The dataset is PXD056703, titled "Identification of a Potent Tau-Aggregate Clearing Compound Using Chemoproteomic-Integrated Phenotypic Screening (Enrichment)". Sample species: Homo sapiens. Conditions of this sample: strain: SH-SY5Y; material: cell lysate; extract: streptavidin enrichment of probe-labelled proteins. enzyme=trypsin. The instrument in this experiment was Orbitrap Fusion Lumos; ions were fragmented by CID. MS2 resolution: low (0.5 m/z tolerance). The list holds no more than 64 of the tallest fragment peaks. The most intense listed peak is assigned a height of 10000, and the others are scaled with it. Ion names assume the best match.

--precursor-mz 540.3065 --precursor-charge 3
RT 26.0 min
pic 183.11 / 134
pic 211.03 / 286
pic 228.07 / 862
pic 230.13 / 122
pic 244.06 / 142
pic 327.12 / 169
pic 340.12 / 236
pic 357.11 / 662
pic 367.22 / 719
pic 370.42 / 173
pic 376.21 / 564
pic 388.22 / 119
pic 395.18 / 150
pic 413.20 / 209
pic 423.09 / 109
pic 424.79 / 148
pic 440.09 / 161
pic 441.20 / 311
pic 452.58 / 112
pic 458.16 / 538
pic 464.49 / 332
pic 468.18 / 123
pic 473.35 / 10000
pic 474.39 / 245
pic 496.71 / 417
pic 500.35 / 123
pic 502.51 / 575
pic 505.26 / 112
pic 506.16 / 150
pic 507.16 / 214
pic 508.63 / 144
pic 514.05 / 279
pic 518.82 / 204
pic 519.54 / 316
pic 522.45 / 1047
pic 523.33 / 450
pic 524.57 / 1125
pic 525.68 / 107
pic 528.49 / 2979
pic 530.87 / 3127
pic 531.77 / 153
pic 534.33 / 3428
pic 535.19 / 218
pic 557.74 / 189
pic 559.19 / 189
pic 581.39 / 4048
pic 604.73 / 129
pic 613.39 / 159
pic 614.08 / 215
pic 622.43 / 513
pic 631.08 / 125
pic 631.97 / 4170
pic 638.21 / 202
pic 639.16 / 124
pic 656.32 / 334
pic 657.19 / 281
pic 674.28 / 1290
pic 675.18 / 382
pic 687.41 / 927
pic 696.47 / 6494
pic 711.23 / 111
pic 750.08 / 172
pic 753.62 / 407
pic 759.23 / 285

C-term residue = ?
K = lysine.

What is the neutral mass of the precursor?
1617.898 Da, from (m/z − 1.00728) × 3.

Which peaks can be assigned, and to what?
376.21,y(1)
367.22,y(2)²⁺
473.35,y(4)²⁺
530.87,y(5)²⁺
581.39,y(6)²⁺
631.97,y(7)²⁺
696.47,y(8)²⁺
228.07,b(2)
357.11,b(3)
458.16,b(4)
674.28,b(6)
622.43,b(9)²⁺
687.41,y(8)-H2O²⁺
211.03,b(2)-NH3
340.12,b(3)-NH3
441.20,b(4)-NH3
534.33,p-H2O³⁺
675.18,b(6)+i

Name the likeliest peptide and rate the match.
- LNETTDPDK[+229.1629]K[+229.1629] (near certain)